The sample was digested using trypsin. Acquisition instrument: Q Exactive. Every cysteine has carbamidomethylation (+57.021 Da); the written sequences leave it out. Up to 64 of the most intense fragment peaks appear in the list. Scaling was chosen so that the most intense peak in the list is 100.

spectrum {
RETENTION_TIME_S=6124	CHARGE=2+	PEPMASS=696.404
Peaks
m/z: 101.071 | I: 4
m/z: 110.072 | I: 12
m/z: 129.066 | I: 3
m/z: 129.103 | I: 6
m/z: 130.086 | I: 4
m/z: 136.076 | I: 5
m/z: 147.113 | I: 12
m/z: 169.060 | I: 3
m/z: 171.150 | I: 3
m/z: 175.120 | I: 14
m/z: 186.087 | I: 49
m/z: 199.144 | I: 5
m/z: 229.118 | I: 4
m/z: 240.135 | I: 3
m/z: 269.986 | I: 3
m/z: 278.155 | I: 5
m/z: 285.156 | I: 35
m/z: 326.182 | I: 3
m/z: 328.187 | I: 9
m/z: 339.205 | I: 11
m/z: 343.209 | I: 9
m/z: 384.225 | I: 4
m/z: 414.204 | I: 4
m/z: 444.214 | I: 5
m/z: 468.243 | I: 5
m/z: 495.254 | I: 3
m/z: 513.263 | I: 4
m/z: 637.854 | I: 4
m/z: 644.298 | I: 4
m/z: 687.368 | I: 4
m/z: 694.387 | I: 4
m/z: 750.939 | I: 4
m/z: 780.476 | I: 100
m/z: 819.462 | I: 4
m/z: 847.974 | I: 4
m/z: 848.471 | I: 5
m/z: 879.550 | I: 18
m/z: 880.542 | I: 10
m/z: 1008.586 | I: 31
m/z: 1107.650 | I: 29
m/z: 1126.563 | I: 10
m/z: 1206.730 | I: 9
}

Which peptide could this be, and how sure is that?
1. GQVVEVPAVAVPAR	99%

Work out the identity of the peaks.
Q immonium (101.071) | b2-NH3 (169.060) | internal-VV-CO (171.150) | y1 (175.120) | b2 (186.087) | internal-VV (199.144) | internal-VE (229.118) | b3 (285.156) | y3-NH3 (326.182) | internal-VVE (328.187) | internal-PAVA (339.205) | y3 (343.209) | b4 (384.225) | b5-H2O (495.254) | b5 (513.263) | y8 (780.476) | y9 (879.550) | y10 (1008.586) | y11 (1107.650) | y12 (1206.730)

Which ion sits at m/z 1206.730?
Ion y12 is the peak at m/z 1206.730: the last 12 residues (VVEVPAVAVPAR), charge 1+.